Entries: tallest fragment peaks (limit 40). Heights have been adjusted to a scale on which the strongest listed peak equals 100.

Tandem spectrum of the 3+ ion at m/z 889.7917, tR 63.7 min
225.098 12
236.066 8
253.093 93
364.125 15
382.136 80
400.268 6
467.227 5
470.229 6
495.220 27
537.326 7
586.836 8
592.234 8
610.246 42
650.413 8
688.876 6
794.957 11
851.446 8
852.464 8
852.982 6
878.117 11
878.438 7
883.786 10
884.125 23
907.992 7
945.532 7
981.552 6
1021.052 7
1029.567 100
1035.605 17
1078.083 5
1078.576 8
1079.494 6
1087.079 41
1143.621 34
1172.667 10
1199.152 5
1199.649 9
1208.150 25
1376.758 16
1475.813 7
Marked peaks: 400.268 is y3, 537.326 is y4, 650.413 is y5, 1035.605 is y9, 1172.667 is y10, 586.836 is y10(2+), 1376.758 is y12, 688.876 is y12(2+), 1475.813 is y13, 794.957 is y14(2+), 852.464 is y15(2+), 1029.567 is y19(2+), 1087.079 is y20(2+), 1143.621 is y21(2+), 1208.150 is y22(2+), 851.446 is y23(3+), 253.093 is b2, 382.136 is b3, 495.220 is b4, 610.246 is b5, 1021.052 is y19-NH3(2+), 1078.083 is y20-H2O(2+), 364.125 is b3-H2O, 592.234 is b5-H2O, 225.098 is a2, 467.227 is a4, 883.786 is p-H2O(3+), 884.125 is p-NH3(3+), 1078.576 is y20-H2O(2+) iso1
Putative IDs:
* DHEIDPASVN(deam)IVGFHGQTVLHRPK: secure, 98%
Formula: C118H183N35O36 | Theoretical neutral mass: 2666.3565 Da | Precursor mass error: -1.2 ppm | Matched intensity: 89% | Bonds covered: 14 of 23 | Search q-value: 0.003 | Protein: Anhydro-N-acetylmuramic acid kinase (anmK, A0A3G8M3B6) | Residues: 90-113 | Neutral mass: 2666.353 Da | Residues whose order the peaks leave open: P6-V9, G13-F14, G16-V19, R22-K24

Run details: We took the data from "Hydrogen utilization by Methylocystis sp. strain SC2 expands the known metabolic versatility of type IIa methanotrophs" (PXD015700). Biological source: Methylocystis hydrogenophila. Sample details: strain: SC2; material: cells. The proteins were cleaved with trypsin. The mass spectrometer used for acquisition was Q Exactive.